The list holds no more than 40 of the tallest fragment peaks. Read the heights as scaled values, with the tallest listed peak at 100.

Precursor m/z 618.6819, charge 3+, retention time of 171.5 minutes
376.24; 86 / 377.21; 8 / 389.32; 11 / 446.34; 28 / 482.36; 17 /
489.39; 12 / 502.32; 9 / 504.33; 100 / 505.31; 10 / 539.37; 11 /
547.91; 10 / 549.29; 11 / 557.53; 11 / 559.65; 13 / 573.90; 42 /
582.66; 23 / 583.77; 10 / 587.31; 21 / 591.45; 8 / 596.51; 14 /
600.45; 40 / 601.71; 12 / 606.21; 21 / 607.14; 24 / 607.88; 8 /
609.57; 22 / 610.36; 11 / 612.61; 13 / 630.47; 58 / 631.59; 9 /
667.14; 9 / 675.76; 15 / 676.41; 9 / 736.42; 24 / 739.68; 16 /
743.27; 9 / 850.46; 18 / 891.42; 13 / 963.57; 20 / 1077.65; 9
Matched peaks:
m/z 376.24: y(1)
m/z 504.33: y(2)
m/z 389.32: y(4)(2+)
m/z 891.42: y(5)
m/z 446.34: y(5)(2+)
m/z 377.21: b(1)
m/z 736.42: b(4)
m/z 850.46: b(6)
m/z 963.57: b(7)
m/z 482.36: b(7)(2+)
m/z 1077.65: b(8)
m/z 539.37: b(8)(2+)
m/z 675.76: b(10)(2+)
m/z 739.68: y(11)(2+) or b(11)(2+)
m/z 505.31: y(2) 13C
Possible sequences:
- (+229.16)-M(+15.99)VFIGGINC(+57.02)LQK(+229.16), probability 0.99
PTMs: a TMT 6/10/11-plex tag on the N-terminus, oxidation on M1, carbamidomethylation on C9 and a TMT 6/10/11-plex tag on K12; Molecular formula: C77[13C]8H142N18[15N]2O21S2; Monoisotopic mass: 1853.0309 Da; Protein: UDP-glucuronosyltransferase 1A1 (Ugt1a1, Q64550); Location: 274-285; Taxon: Rattus norvegicus; Observed mass: 1853.024 Da; Termini: one end was not made by the enzyme

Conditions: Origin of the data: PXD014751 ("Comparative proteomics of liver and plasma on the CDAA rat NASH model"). The specimen is from Rattus norvegicus. Sample details: strain: Han Wistar (RjHan:WI); time: 12 weeks on diet; diet: CDAA and CSAA animals mixed in one TMT plex. The proteins underwent trypsin digestion. Acquired on Orbitrap Fusion Lumos with CID. Fragment tolerance: 0.5 m/z.